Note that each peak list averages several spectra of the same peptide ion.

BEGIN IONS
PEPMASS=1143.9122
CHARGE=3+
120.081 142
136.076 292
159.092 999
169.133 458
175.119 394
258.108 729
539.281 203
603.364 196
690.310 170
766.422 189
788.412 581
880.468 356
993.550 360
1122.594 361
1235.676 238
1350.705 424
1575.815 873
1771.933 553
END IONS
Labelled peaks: y1 175.119, y5 603.364, y6 766.422, y7 880.468, y8 993.550, y9 1122.594, y10 1235.676, y11 1350.705, y13 1575.815, y13^2 788.412, y15 1771.933, b3 258.108, immonium Y 136.076, immonium W 159.092
Possible identities:
#1 GEAMPIAPGDGYTVWLPVPQDLELNYALLMR | 90%
Formula: C157H241N37O45S2
Intensity explained: 87%
Source protein: tRNA hydroxylation protein P (trhP, P76403)
Protein's organism: Escherichia coli
Stretches of unproven order: G1-A3, M4-L16, P17-V18, P19-Q20, A27-M30

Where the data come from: Species sampled: Escherichia coli. Ion dissociation was performed by HCD.